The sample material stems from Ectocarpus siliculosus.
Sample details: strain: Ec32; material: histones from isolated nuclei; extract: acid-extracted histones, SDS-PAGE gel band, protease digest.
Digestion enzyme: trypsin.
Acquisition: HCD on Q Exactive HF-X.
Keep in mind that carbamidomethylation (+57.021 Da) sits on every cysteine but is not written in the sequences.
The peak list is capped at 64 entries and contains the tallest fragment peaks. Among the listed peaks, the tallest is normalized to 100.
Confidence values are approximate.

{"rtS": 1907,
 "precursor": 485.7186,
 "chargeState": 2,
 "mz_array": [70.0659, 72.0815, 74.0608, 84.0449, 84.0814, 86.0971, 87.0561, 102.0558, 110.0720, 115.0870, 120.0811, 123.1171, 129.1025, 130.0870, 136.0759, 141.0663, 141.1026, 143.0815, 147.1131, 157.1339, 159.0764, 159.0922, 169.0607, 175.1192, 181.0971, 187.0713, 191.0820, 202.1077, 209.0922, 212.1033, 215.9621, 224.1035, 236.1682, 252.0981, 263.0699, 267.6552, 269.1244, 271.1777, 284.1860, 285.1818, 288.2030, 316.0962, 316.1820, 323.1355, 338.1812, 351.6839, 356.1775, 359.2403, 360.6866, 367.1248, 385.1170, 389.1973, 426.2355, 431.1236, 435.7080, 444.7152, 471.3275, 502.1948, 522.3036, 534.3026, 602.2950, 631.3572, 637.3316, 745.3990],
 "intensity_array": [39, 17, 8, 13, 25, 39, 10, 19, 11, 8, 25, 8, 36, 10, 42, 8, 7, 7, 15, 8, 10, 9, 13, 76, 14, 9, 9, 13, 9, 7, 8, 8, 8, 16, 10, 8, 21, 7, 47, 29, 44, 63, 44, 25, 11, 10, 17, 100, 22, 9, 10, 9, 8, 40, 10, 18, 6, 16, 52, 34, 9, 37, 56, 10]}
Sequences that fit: {"EGM[Oxidation]DYALR": "99%"}
Molecular formula: C40H63N11O15S
Mass error: +0.1 ppm
Explained intensity: 44%
Cleavages seen: 6 of 7
Protein: RRM domain-containing protein (Esi_0053_0089, D8LPT5)
Species: Ectocarpus siliculosus
Ions assigned:
  84.04 imm(E-18)
  86.10 imm(L/I)
  102.06 a1
  136.08 imm(Y)
  159.08 a2
  169.06 b2-18
  175.12 y1
  187.07 b2
  263.07 int(M[Oxidation]D)
  271.18 y2-17
  288.20 y2
  316.10 b3-18
  359.24 y3
  431.12 b4-18
  522.30 y4
  637.33 y5